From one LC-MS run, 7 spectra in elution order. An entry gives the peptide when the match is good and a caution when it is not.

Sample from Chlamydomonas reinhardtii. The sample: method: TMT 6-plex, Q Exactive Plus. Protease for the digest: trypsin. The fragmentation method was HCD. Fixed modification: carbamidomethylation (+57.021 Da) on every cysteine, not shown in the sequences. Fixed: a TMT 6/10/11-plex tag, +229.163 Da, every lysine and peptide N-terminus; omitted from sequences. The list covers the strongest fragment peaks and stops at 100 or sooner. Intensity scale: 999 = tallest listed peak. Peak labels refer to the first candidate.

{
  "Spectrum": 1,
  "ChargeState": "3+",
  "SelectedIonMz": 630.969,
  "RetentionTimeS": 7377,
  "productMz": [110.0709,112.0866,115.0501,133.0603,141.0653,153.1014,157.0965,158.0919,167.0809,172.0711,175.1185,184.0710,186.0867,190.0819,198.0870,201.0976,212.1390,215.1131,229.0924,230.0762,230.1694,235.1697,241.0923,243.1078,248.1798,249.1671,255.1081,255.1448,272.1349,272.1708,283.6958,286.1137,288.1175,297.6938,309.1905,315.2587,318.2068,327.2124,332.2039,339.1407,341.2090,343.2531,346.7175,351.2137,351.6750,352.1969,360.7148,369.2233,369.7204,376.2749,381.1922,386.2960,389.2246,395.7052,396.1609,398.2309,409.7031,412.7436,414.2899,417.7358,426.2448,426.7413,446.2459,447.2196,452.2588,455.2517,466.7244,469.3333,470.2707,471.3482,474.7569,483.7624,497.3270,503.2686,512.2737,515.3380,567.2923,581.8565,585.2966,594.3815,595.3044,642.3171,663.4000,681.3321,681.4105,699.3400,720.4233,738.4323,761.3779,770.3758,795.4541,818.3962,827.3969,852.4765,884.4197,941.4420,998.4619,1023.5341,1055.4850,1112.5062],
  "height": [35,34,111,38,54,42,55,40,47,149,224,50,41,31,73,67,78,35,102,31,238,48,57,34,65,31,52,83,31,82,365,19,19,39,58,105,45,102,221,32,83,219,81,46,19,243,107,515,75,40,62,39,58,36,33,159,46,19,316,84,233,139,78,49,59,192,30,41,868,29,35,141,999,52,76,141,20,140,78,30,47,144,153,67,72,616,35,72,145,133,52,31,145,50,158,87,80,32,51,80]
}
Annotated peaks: 175.1185 = y1, 272.1708 = y2, 369.2233 = y3, 470.2707 = y4, 585.2966 = y5, 642.3171 = y6, 699.3400 = y7, 770.3758 = y8, 827.3969 = y9, 884.4197 = y10, 941.4420 = y11, 998.4619 = y12, 1055.4850 = y13, 1112.5062 = y14, 343.2531 = b1, 414.2899 = b2, 595.3044 = b3, 158.0919 = y1-NH3, 255.1448 = y2-NH3, 351.2137 = y3-H2O, 352.1969 = y3-NH3, 452.2588 = y4-H2O, 567.2923 = y5-H2O, 681.3321 = y7-H2O, 497.3270 = b3-H3PO4, 594.3815 = b4-H3PO4, 681.4105 = b5-H3PO4, 761.3779 = b5-H2O, 738.4323 = b6-H3PO4, 818.3962 = b6-H2O, 795.4541 = b7-H3PO4, 852.4765 = b8-H3PO4, 1023.5341 = b11-H3PO4, 315.2587 = a1, 386.2960 = a2, 115.0501 = int GG, 172.0711 = int GGG, 186.0867 = int GGA, 229.0924 = int GGGG, 230.0762 = int GGD, 243.1078 = int GGGA, 112.0866 = R-NH3 immonium, 230.1694 = intact tag
Possible identities:
1. LAT(ph)PSGGGGGGAGGDTPPR - 0.98
Molecular formula: C72[13C]4H125N23[15N]O30P

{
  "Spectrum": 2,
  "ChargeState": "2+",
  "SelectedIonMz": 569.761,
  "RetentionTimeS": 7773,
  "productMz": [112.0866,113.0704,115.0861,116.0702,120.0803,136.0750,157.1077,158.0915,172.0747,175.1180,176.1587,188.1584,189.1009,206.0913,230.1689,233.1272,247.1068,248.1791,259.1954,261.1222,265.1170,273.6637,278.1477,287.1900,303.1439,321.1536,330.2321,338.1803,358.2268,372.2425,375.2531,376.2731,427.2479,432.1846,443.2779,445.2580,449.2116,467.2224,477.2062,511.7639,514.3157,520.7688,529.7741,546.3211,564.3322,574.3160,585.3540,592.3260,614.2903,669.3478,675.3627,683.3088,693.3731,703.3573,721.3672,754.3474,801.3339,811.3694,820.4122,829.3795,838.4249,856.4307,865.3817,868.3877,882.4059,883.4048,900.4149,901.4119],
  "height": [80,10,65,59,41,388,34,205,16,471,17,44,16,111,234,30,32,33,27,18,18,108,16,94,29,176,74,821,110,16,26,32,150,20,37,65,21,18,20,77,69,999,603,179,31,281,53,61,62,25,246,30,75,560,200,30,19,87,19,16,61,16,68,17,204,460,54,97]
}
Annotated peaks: 175.1180 = y1, 338.1803 = y2, 467.2224 = y3, 614.2903 = y4, 287.1900 = b1, 358.2268 = b2, 801.3339 = b5, 157.1077 = y1-H2O, 158.0915 = y1-NH3, 321.1536 = y2-NH3, 449.2116 = y3-H2O, 683.3088 = y5-H3PO4, 754.3474 = y6-H3PO4, 427.2479 = b3-H3PO4, 574.3160 = b4-H3PO4, 703.3573 = b5-H3PO4, 259.1954 = a1, 330.2321 = a2, 520.7688 = precursor-H3PO4 2+, 112.0866 = R-NH3 immonium, 120.0803 = F immonium, 136.0750 = Y immonium, 230.1689 = intact tag
Possible identities:
1. GAS(ph)FEYR - 0.99
Molecular formula: C45[13C]4H73N11[15N]O17P

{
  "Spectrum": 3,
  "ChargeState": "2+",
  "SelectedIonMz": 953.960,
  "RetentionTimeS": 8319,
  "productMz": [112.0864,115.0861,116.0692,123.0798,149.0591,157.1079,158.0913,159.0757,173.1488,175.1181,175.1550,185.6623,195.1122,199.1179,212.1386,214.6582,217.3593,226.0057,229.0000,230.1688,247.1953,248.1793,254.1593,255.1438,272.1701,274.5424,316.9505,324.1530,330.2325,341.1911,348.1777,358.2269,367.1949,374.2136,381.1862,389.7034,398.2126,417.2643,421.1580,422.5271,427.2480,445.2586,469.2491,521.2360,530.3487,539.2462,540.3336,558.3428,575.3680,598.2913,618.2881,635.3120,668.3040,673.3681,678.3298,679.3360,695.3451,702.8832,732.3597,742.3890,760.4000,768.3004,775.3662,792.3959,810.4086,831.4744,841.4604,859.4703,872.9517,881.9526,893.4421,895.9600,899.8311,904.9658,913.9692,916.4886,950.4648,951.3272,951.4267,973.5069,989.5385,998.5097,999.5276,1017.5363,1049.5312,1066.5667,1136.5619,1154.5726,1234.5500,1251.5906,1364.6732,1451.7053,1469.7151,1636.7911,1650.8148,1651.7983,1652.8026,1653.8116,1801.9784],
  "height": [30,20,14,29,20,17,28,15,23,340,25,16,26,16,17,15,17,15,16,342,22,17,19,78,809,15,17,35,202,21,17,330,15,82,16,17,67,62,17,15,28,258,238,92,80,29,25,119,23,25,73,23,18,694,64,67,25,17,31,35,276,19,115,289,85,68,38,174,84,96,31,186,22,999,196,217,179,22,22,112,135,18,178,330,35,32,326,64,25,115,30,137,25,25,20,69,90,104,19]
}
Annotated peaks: 175.1181 = y1, 272.1701 = y2, 1234.5500 = y12, 358.2269 = b1, 445.2586 = b2, 558.3428 = b3, 673.3681 = b4, 760.4000 = b5, 859.4703 = b6, 916.4886 = b7, 1017.5363 = b8, 157.1079 = y1-H2O, 158.0913 = y1-NH3, 254.1593 = y2-H2O, 255.1438 = y2-NH3, 341.1911 = y3-H3PO4, 421.1580 = y3-H2O, 398.2126 = y4-H3PO4, 469.2491 = y5-H3PO4, 598.2913 = y6-H3PO4, 695.3451 = y7-H3PO4, 792.3959 = y8-H3PO4, 893.4421 = y9-H3PO4, 950.4648 = y10-H3PO4, 1049.5312 = y11-H3PO4, 1136.5619 = y12-H3PO4, 1251.5906 = y13-H3PO4, 1364.6732 = y14-H3PO4, 427.2480 = b2-H2O, 540.3336 = b3-H2O, 742.3890 = b5-H2O, 841.4604 = b6-H2O, 999.5276 = b8-H2O, 1451.7053 = b13-NH3, 330.2325 = a1, 417.2643 = a2, 530.3487 = a3, 831.4744 = a6, 989.5385 = a8, 904.9658 = precursor-H3PO4 2+, 159.0757 = int GT, 195.1122 = int PP, 324.1530 = int PPE, 112.0864 = R-NH3 immonium, 230.1688 = intact tag
Possible identities:
1. QSIDSVGTPPEAGS(ph)PR - 0.99
Molecular formula: C74[13C]4H129N21[15N]O31P

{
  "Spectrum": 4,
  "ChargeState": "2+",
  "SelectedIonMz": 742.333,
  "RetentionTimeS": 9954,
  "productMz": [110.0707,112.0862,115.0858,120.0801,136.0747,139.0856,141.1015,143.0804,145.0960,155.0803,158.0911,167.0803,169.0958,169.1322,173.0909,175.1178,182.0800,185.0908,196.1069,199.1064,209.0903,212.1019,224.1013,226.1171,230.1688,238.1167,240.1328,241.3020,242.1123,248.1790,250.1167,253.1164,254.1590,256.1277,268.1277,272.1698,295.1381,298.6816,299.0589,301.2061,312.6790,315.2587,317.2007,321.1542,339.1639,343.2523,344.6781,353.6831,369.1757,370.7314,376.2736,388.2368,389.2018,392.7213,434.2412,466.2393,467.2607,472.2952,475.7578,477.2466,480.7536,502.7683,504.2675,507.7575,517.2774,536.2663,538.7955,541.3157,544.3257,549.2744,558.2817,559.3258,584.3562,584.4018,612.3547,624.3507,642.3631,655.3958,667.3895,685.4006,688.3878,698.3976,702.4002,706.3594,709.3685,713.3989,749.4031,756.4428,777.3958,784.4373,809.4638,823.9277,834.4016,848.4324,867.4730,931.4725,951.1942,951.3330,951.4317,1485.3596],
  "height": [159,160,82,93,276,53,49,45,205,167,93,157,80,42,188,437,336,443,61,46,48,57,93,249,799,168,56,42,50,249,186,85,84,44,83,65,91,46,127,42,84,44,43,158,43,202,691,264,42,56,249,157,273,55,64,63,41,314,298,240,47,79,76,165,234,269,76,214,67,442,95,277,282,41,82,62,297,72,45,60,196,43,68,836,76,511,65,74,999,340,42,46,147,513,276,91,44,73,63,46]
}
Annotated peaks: 182.0800 = y1, 253.1164 = y2, 343.2523 = b1, 472.2952 = b2, 559.3258 = b3, 706.3594 = b4, 777.3958 = b5, 848.4324 = b6, 541.3157 = b3-H2O, 642.3631 = b4-CH4SO, 713.3989 = b5-CH4SO, 784.4373 = b6-CH4SO, 931.4725 = b7-H3PO4, 315.2587 = a1, 749.4031 = a5, 136.0747 = Y immonium, 230.1688 = intact tag
Possible identities:
1. LESM(ox)AAT(ph)TTAY - 0.55
2. LESM(ox)AATT(ph)TAY - 0.20
3. LESM(ox)AATTT(ph)AY - 0.20
These differ only in where the modification sits.

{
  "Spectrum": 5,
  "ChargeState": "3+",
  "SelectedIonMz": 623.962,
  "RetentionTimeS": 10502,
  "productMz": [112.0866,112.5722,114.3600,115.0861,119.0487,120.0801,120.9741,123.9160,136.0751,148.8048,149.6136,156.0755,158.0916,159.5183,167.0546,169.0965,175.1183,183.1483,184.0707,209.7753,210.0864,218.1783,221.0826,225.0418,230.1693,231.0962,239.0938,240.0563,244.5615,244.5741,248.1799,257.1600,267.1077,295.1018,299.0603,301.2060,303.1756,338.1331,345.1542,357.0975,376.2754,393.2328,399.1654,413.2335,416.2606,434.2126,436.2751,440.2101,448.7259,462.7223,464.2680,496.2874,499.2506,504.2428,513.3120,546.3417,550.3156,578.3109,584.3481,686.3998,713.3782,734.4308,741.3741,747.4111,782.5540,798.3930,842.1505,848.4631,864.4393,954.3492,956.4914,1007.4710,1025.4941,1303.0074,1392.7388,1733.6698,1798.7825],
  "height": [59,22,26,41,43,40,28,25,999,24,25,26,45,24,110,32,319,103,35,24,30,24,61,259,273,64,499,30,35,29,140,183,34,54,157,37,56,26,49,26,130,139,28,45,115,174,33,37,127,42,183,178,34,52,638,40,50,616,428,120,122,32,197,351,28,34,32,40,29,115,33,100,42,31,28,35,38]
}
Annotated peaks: 175.1183 = y1, 303.1756 = y2, 416.2606 = y3, 513.3120 = y4, 257.1600 = y4 2+, 584.3481 = y5, 747.4111 = y6, 848.4631 = y7, 393.2328 = b1, 464.2680 = b2, 578.3109 = b3, 741.3741 = b4, 798.3930 = b5, 158.0916 = y1-NH3, 496.2874 = y4-NH3, 436.2751 = a2, 550.3156 = a3, 713.3782 = a4, 169.0965 = int AP, 112.0866 = R-NH3 immonium, 136.0751 = Y immonium, 230.1693 = intact tag
Possible identities:
1. YANYGS(ph)GTYAPLQR - 0.99
Molecular formula: C78[13C]4H122N20[15N]O27P

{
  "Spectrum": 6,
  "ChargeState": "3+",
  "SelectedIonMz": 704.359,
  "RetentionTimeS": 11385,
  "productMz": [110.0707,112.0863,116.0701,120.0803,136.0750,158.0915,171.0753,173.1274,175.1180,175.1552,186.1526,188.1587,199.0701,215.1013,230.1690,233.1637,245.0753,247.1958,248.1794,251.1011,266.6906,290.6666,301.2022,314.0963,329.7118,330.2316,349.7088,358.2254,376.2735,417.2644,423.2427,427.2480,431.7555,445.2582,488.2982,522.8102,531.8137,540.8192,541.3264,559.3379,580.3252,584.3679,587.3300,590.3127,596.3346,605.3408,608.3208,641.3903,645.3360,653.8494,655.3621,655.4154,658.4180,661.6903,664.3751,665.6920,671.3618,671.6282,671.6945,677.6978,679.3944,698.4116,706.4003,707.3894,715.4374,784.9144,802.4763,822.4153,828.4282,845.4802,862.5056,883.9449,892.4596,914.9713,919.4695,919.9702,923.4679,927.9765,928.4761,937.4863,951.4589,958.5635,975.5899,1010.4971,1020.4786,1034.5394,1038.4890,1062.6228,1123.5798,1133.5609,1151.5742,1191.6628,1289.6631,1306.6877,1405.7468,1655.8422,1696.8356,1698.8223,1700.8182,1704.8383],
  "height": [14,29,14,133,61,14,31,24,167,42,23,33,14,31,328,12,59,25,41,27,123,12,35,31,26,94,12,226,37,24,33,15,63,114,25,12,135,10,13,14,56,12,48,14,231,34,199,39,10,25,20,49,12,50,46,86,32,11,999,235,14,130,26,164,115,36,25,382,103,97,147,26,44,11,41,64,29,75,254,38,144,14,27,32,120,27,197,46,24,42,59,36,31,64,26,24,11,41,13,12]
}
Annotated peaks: 175.1180 = y1, 266.6906 = y2 2+, 358.2254 = b1, 445.2582 = b2, 608.3208 = b3, 707.3894 = b4, 822.4153 = b5, 951.4589 = b6, 1038.4890 = b7, 1151.5742 = b8, 158.0915 = y1-NH3, 301.2022 = y3-H3PO4 2+, 658.4180 = y4-H3PO4, 329.7118 = y4-H3PO4 2+, 715.4374 = y5-H3PO4, 862.5056 = y6-H3PO4, 431.7555 = y6-H3PO4 2+, 975.5899 = y7-H3PO4, 488.2982 = y7-H3PO4 2+, 1062.6228 = y8-H3PO4, 531.8137 = y8-H3PO4 2+, 1191.6628 = y9-H3PO4, 596.3346 = y9-H3PO4 2+, 1306.6877 = y10-H3PO4, 653.8494 = y10-H3PO4 2+, 1405.7468 = y11-H3PO4, 784.9144 = y12-H3PO4 2+, 1655.8422 = y13-H3PO4, 828.4282 = y13-H3PO4 2+, 427.2480 = b2-H2O, 590.3127 = b3-H2O, 1020.4786 = b7-H2O, 1133.5609 = b8-H2O, 330.2316 = a1, 417.2644 = a2, 580.3252 = a3, 679.3944 = a4, 923.4679 = a6, 1010.4971 = a7, 1123.5798 = a8, 671.6945 = precursor-H3PO4 3+, 215.1013 = int VD, 245.0753 = int DE, 251.1011 = int SY, 112.0863 = R-NH3 immonium, 120.0803 = F immonium, 136.0750 = Y immonium, 230.1690 = intact tag
Possible identities:
1. QSYVDESLFGGS(ph)KR - 0.99
Molecular formula: C84[13C]8H146N21[15N]2O31P

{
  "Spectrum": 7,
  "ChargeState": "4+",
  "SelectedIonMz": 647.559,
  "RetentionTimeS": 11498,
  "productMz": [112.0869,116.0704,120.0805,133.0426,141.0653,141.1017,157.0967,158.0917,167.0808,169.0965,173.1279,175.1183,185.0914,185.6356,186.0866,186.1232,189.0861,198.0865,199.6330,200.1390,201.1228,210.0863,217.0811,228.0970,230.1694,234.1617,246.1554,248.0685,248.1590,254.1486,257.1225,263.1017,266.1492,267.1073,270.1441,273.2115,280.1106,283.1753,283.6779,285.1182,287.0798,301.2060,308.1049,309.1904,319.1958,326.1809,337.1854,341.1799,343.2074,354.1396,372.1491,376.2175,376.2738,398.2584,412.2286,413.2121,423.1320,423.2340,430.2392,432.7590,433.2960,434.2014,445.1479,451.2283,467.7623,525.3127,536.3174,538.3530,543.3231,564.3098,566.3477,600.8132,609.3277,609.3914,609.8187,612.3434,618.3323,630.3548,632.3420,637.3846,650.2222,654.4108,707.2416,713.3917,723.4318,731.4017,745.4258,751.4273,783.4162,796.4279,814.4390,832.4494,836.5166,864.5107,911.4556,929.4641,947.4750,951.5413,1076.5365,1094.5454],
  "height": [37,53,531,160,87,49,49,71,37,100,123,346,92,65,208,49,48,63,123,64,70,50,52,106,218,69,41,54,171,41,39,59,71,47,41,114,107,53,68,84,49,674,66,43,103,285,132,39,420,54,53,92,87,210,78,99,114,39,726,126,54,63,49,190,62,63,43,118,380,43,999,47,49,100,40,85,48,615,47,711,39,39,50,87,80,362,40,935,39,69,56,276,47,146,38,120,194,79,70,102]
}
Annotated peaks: 175.1183 = y1, 246.1554 = y2, 343.2074 = y3, 430.2392 = y4, 543.3231 = y5, 630.3548 = y6, 731.4017 = y7, 832.4494 = y8, 947.4750 = y9, 1094.5454 = y10, 301.2060 = b1, 398.2584 = b2, 566.3477 = b4, 637.3846 = b5, 751.4273 = b6, 864.5107 = b7, 951.5413 = b8, 158.0917 = y1-NH3, 326.1809 = y3-NH3, 412.2286 = y4-H2O, 413.2121 = y4-NH3, 525.3127 = y5-H2O, 612.3434 = y6-H2O, 713.3917 = y7-H2O, 814.4390 = y8-H2O, 929.4641 = y9-H2O, 1076.5365 = y10-H2O, 273.2115 = a1, 538.3530 = a4, 609.3914 = a5, 723.4318 = a6, 836.5166 = a7, 141.1017 = int PA-CO, 157.0967 = int SP-CO, 167.0808 = int SP-H2O, 169.0965 = int PA, 173.1279 = int LS-CO, 185.0914 = int SP, 186.0866 = int AN, 189.0861 = int TS, 201.1228 = int LS, 217.0811 = int DT, 248.0685 = int SC, 257.1225 = int AAN, 263.1017 = int FD, 266.1492 = int PPA, 280.1106 = int CF-CO, 308.1049 = int CF, 337.1854 = int PPAA, 423.1320 = int CFD, 451.2283 = int PPAAN, 564.3098 = int PPAANL, 112.0869 = R-NH3 immonium, 120.0805 = F immonium, 133.0426 = C(cam) immonium, 230.1694 = intact tag
Possible identities:
1. APPAANLSGT(ph)GSCFDTTSLSPAR - 0.50
2. APPAANLSGTGS(ph)CFDTTSLSPAR - 0.40
3. APPAANLS(ph)GTGSCFDTTSLSPAR - 0.05
These differ only in where the modification sits.